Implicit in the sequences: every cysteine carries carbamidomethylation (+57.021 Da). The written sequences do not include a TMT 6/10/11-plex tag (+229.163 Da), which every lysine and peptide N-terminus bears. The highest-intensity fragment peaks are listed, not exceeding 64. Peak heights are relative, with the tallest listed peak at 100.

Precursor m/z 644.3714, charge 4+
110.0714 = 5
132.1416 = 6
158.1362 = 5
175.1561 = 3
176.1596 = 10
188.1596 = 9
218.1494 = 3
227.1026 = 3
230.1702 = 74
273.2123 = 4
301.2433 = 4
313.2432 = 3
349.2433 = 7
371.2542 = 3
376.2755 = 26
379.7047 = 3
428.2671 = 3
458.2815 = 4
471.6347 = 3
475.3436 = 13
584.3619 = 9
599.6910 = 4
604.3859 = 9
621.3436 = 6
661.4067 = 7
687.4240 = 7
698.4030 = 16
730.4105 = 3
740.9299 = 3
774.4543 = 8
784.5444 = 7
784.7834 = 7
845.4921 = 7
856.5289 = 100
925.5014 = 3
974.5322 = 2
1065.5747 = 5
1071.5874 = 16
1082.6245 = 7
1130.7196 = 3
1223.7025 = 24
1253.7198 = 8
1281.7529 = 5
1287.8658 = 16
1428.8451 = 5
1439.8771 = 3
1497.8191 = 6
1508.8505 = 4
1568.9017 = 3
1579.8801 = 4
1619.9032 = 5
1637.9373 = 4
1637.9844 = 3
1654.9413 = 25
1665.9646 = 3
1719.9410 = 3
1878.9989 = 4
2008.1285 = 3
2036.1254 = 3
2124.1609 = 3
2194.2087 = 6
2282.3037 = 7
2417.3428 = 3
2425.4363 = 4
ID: PGKDPEKPEASM(ox)EVK - 95%
Theoretical neutral mass: 2573.4546 Da | Matched intensity: 56% | Bond coverage: 8 of 14 | Taxon: Homo sapiens | Precursor neutral mass: 2573.456 Da | Order not fixed by the main ion series: P1-K3, P5-E6, P8-E9, A10-M12
Labelled peaks: 230.17 intact tag; 371.25 b3(2+); 376.28 y1; 475.34 y2; 584.36 PEK internal; 604.39 y3; 687.42 y4-64; 774.45 y5-64; 845.49 y6-64; 856.53 b4; 974.53 y7-64; 1071.59 y8-64; 1082.62 b6; 1428.85 y9-64; 1439.88 b7; 1637.98 a9; 1654.94 y11-64; 1665.96 b9; 2036.13 b13-64

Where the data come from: The specimen is from Homo sapiens. Conditions of this sample: material: secretome (cell culture supernatant). Protease used: trypsin. What were the spectra measured on? Q Exactive.